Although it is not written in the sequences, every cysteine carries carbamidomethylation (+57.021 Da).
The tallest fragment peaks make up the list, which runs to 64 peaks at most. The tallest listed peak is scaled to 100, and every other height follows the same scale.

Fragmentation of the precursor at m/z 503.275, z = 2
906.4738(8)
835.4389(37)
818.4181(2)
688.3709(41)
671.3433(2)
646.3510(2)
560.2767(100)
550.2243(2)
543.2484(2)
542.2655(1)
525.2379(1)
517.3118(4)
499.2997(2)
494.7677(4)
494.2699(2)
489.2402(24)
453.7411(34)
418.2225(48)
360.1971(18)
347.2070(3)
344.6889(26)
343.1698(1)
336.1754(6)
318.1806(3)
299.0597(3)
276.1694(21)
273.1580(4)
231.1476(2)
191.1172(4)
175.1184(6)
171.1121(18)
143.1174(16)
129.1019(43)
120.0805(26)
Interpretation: VAFKAEGQR (confidence 99%)
Share of listed intensity explained: 88%
Cleavages seen: 7 of 8
Species: Homo sapiens
Residues whose order the peaks leave open: G7-Q8
Peak labels:
m/z 175.1184: y1
m/z 360.1971: y3
m/z 489.2402: y4
m/z 560.2767: y5
m/z 688.3709: y6
m/z 344.6889: y6^2+
m/z 835.4389: y7
m/z 418.2225: y7^2+
m/z 906.4738: y8
m/z 453.7411: y8^2+
m/z 171.1121: b2
m/z 318.1806: b3
m/z 517.3118: b5
m/z 646.3510: b6
m/z 343.1698: y3-NH3
m/z 542.2655: y5-H2O
m/z 543.2484: y5-NH3
m/z 671.3433: y6-NH3
m/z 336.1754: y6-NH3^2+
m/z 818.4181: y7-NH3
m/z 499.2997: b5-H2O
m/z 143.1174: a2
m/z 494.2699: p-H2O^2+
m/z 276.1694: int. FK
m/z 347.2070: int. AFK
m/z 120.0805: immonium F

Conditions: In terms of species, the sample is from Homo sapiens. Fragmentation mode: HCD.